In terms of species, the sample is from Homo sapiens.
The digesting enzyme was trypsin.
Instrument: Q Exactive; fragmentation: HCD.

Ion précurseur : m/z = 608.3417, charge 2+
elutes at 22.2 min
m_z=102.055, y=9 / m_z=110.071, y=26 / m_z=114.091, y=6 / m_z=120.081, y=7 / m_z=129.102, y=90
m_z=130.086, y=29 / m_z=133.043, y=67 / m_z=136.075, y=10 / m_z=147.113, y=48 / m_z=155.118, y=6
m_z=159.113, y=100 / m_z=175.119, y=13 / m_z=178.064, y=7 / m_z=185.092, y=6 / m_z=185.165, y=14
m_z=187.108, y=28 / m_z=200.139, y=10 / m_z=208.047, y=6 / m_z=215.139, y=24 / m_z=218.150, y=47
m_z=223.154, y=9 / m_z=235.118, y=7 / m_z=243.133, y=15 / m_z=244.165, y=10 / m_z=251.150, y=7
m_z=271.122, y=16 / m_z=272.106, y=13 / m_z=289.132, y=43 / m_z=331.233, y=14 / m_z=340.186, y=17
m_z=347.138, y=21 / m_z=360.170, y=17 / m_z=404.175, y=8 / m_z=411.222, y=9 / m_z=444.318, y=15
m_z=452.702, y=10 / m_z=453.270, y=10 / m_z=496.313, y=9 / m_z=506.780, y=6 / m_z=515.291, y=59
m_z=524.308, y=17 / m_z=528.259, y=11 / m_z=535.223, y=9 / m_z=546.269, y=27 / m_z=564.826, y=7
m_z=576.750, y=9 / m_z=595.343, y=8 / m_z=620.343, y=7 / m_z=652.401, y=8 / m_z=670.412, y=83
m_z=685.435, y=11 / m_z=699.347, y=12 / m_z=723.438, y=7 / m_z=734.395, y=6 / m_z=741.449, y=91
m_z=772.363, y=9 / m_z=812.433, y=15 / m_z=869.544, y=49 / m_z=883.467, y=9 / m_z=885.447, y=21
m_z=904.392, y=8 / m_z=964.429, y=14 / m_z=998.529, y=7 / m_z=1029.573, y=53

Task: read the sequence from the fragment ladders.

Taking the precursor at m/z 608.3417 with its charge of 2+, we get a neutral mass of 1214.669 Da.

The y ions, taken from the C-terminus, build up from water plus a proton (19.018):
y1 147.113: +128.095 = K
y2 218.150: +71.037 = A
y3 331.233: +113.083 = L/I
y4 444.318: +113.085 = L/I
y6 670.412: +226.094 = a gap that could be E + P
y7 741.449: +71.037 = A
y8 869.544: +128.095 = K
y9 1029.573: +160.029 = C(+57.02)
From the final y ion to the whole peptide (MH+): 186.10 = a gap that could be S + V

Stepping through the b ions from the N-terminus, beginning from a proton (1.007):
b2 187.108: +186.101 = a gap that could be S + V
b3 347.138: +160.030 = C(+57.02)
b5 546.269: +199.131 = a gap that could be A + K
b7 772.363: +226.094 = a gap that could be E + P
b8 885.447: +113.084 = L/I
b9 998.529: +113.082 = L/I
From the last b ion up to MH+ less water: 199.14 = a gap that could be A + K

What the steps support is {186.101}C(+57.02)KA{226.094}LLAK; they leave the rest open. Each L may be isoleucine.

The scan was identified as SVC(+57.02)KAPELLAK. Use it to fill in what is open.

- SV: calculated 186.100, observed 186.101
- PE: calculated 226.095, observed 226.094
Calculated mass 1214.669 Da; observed 1214.669 Da.

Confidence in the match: firm, 99%
Annotation: 147.113 y1 | 218.150 y2 | 331.233 y3 | 444.318 y4 | 670.412 y6 | 741.449 y7 | 869.544 y8 | 1029.573 y9 | 515.291 y9²⁺ | 564.826 y10²⁺ | 187.108 b2 | 347.138 b3 | 546.269 b5 | 772.363 b7 | 885.447 b8 | 998.529 b9 | 129.102 y1-H2O | 130.086 y1-NH3 | 200.139 y2-H2O | 652.401 y6-H2O | 723.438 y7-H2O | 506.780 y9-NH3²⁺ | 528.259 b5-H2O | 159.113 a2 | 215.139 internal-EL-CO | 243.133 internal-EL | 289.132 internal-C(+57.02)K | 340.186 internal-PEL | 360.170 internal-C(+57.02)KA | 411.222 internal-APEL | 453.270 internal-PELL | 524.308 internal-PELLA | 102.055 Imm-E | 133.043 Imm-C(cam)